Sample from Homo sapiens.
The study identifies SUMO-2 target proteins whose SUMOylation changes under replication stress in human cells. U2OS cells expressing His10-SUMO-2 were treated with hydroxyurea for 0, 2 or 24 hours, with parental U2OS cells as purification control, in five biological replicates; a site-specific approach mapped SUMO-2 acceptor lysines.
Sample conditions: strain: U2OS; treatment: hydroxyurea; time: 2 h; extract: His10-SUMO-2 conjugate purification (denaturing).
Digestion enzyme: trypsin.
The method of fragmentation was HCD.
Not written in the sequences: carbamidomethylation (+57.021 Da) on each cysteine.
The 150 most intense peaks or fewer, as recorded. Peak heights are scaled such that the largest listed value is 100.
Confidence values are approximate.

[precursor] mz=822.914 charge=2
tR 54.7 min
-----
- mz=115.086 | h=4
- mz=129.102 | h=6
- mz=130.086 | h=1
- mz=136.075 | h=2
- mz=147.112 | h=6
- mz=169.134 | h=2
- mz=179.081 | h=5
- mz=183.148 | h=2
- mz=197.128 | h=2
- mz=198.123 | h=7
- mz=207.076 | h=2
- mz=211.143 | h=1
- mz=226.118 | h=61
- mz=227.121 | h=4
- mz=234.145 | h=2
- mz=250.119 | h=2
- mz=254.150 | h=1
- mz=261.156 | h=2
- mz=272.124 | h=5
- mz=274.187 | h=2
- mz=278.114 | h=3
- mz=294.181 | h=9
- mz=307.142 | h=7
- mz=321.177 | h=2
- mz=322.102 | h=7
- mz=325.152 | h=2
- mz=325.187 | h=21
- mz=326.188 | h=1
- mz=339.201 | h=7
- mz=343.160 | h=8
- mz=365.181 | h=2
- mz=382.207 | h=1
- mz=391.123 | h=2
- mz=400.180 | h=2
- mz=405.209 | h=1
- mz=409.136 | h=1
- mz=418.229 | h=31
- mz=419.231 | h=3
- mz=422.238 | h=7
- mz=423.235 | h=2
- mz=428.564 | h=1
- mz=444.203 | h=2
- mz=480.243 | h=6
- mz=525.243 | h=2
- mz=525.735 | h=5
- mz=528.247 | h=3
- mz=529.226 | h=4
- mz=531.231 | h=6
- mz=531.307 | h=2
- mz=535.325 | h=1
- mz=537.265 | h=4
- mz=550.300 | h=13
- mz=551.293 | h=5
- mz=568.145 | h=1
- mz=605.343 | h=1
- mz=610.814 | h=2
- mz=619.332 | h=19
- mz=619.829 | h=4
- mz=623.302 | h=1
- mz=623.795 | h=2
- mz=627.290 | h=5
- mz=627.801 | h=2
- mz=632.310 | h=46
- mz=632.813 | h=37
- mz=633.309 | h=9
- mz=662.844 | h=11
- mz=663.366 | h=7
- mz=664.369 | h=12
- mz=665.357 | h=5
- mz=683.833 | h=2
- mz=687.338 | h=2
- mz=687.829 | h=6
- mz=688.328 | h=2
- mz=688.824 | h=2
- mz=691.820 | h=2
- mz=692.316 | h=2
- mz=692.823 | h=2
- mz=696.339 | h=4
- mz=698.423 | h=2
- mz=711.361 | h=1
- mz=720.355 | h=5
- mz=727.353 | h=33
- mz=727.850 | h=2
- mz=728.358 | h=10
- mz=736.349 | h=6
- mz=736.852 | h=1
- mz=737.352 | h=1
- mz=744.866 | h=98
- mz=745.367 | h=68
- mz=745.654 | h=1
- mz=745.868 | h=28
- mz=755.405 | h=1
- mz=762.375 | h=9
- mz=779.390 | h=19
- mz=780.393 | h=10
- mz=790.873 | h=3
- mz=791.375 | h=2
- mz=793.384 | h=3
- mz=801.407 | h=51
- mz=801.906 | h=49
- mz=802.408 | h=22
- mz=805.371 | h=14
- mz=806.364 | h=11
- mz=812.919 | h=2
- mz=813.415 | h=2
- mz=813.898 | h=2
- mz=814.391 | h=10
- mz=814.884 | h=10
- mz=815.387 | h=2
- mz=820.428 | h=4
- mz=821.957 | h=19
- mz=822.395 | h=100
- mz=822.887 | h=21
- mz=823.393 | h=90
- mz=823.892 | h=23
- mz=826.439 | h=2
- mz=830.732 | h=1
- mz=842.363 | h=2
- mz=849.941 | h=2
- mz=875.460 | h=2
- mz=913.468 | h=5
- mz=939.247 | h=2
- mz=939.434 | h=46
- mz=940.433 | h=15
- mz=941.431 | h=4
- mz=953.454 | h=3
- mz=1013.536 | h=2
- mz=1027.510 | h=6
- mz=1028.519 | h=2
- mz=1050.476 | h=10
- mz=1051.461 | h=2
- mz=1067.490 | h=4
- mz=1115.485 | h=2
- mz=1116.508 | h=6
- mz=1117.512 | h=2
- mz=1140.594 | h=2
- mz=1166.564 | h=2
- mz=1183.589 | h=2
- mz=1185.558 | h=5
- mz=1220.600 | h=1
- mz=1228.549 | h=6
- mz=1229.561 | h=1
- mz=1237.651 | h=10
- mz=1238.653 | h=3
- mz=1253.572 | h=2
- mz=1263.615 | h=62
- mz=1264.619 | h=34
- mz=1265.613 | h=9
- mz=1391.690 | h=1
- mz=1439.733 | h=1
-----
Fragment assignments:
129.102 → a1+
130.086 → y1-NH3+
147.112 → y1+
169.134 → int PV-CO
197.128 → int PV
198.123 → int PQ-CO
226.118 → int PQ
227.121 → int PQ isotope
254.150 → b2+
307.142 → y2+
325.187 → int QPV
326.188 → int QPV isotope
365.181 → b3-NH3+
382.207 → b3+
422.238 → int PQPV
444.203 → y3+
525.243 → y9-H2O++
525.735 → y9-NH3++
531.231 → y4+
537.265 → int PVQPD
550.300 → int PQPVQ
623.302 → y11-H2O++
623.795 → y11-NH3++
632.310 → y11++
632.813 → y11++ isotope
633.309 → y11++ 2nd isotope
687.338 → y12-H2O++
687.829 → y12-NH3++
688.328 → y12-NH3++ isotope
688.824 → y12-NH3++ 2nd isotope
696.339 → y12++
727.353 → y6+
728.358 → y6+ isotope
736.349 → y13-NH3++
736.852 → y13-NH3++ isotope
737.352 → y13-NH3++ 2nd isotope
744.866 → y13++
745.367 → y13++ isotope
745.868 → y13++ 2nd isotope
813.898 → parent-H2O++
814.391 → parent-NH3++
939.434 → y8+
940.433 → y8+ isotope
941.431 → y8+ 2nd isotope
1067.490 → y9+
1166.564 → y10+
1263.615 → y11+
1264.619 → y11+ isotope
1265.613 → y11+ 2nd isotope
Peptide call: (+43.01)-LPQPVQPDPVSHCK
Posterior probability: 99%
Modified residues: carbamylation on the N-terminus | Bond coverage: 11 of 13 | From protein: Integrin beta-1 (ITGB1, P05556) | Position in protein: 679-692 | Taxon: Homo sapiens | Precursor neutral mass: 1643.813 Da